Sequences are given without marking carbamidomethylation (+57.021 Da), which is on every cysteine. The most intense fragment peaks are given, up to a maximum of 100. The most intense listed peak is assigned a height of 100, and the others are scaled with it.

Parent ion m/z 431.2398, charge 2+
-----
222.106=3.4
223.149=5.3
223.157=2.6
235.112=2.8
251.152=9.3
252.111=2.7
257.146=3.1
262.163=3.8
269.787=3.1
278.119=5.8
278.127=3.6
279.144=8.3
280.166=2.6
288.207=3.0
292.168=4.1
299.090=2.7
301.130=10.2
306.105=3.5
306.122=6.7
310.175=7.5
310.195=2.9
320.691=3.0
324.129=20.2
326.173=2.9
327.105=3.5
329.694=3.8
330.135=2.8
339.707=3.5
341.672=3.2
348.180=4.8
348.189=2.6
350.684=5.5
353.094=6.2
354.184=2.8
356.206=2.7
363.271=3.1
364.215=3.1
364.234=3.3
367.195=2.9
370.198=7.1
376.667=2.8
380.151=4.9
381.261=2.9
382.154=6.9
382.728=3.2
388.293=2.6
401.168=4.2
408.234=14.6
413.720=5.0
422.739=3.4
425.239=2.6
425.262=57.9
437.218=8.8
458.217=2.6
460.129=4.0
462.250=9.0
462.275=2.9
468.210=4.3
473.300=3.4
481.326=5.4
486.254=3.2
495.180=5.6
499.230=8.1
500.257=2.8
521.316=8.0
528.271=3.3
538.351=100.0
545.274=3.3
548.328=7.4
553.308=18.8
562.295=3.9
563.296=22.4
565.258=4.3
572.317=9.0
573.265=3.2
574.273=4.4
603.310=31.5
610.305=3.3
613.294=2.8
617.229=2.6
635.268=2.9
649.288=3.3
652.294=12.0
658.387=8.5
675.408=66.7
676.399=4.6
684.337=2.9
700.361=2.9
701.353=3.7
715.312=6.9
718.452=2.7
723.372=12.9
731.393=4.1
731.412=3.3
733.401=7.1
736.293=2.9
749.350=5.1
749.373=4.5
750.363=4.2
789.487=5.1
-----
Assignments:
y2+ +IR	288.207
y3+ +H	425.262
y4+ +L	538.351
y5+ +H	675.408
b3+ +DAH	324.129
b4+ +L	437.218
b5+ +H	574.273
y3-NH3+	408.234
y4-NH3+	521.316
y5-NH3+	658.387
y5-NH3++	329.694
b3-H2O+	306.122
int. HL-CO	223.157
int. HL	251.152
int. LHI	364.234
Suggested sequence: DAHLHIR (prob. 90%)
Modifications: none; Error: +3.9 ppm; Explained intensity: 42%; Bonds covered: 4 of 6; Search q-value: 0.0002; Neutral mass: 860.465 Da; Order not shown by the fragments: D1-A2, I6-R7

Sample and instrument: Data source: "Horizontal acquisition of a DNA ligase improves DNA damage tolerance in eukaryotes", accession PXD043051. The sample analysed here came from Adineta vaga. Sample details: material: whole animal soluble protein extract. The proteins underwent trypsin digestion. Acquisition was done on timsTOF Pro.